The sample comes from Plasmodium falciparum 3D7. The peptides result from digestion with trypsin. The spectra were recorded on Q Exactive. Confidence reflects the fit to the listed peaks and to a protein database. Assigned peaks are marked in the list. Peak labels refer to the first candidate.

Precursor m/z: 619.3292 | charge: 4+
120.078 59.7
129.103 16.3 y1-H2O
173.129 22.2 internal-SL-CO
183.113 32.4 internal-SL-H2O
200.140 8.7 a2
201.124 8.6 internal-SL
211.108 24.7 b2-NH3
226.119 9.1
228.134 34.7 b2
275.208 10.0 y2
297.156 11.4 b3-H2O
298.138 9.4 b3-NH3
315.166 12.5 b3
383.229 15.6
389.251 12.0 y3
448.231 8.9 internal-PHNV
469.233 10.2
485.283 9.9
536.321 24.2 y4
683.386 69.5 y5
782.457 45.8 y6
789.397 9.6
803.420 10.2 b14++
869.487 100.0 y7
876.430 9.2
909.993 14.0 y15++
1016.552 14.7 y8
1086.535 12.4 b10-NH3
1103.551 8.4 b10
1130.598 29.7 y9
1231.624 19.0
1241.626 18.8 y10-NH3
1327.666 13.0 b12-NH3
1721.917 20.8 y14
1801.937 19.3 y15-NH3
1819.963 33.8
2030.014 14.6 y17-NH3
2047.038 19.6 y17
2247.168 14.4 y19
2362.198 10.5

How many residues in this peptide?
21 residues.

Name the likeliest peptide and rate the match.
LNSLNNPHNVLQNFSVFFNKK (secure, 99%)

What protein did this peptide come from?
Merozoite surface protein 1 (MSP1, Q8I0U8), residues 1096 to 1116.

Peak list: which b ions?
b2, b3, b10 and b14.

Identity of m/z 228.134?
The peak at m/z 228.134 is assigned to b2, which represents the first 2 residues (LN), charge 1+.

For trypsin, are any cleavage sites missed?
Yes, 1; the enzyme did not cut after K20.